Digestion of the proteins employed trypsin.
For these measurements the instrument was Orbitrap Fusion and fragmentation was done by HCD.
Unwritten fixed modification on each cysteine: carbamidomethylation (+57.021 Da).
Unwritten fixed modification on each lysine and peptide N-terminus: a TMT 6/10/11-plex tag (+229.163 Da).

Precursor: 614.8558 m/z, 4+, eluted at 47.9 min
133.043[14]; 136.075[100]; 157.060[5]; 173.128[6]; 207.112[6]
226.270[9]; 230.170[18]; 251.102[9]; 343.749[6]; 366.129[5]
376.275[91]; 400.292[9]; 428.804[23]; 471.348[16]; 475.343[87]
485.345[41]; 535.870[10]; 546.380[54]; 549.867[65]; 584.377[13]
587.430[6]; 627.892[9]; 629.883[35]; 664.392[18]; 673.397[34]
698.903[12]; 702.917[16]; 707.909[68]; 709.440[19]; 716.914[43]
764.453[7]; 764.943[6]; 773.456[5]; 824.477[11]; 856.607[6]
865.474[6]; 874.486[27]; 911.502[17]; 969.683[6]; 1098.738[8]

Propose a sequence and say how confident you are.
KVIGIECSSISDYAVK
Posterior probability: 0.99
Other possibilities: none

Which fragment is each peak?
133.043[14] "imm C(cam)"; 136.075[100] "imm Y"; 157.060[5] "unassigned"; 173.128[6] "unassigned"; 207.112[6] "unassigned"
226.270[9] "unassigned"; 230.170[18] "tag ion"; 251.102[9] "unassigned"; 343.749[6] "b2++"; 366.129[5] "internal-SDY"
376.275[91] "y1"; 400.292[9] "b3++"; 428.804[23] "b4++"; 471.348[16] "unassigned"; 475.343[87] "y2"
485.345[41] "b5++"; 535.870[10] "unassigned"; 546.380[54] "y3"; 549.867[65] "b6++"; 584.377[13] "unassigned"
587.430[6] "b1"; 627.892[9] "unassigned"; 629.883[35] "b7++"; 664.392[18] "b8-H2O++"; 673.397[34] "b8++"
698.903[12] "unassigned"; 702.917[16] "unassigned"; 707.909[68] "b9-H2O++"; 709.440[19] "y4"; 716.914[43] "b9++"
764.453[7] "b10-H2O++"; 764.943[6] "b10-NH3++"; 773.456[5] "b10++"; 824.477[11] "y5"; 856.607[6] "b4"
865.474[6] "b12-H2O++"; 874.486[27] "b12++"; 911.502[17] "y6"; 969.683[6] "b5"; 1098.738[8] "unassigned"

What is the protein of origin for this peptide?
Protein arginine N-methyltransferase 1 (PRMT1, Q99873), residues 113 to 128.

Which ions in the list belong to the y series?
y1, y2, y3, y4, y5 and y6.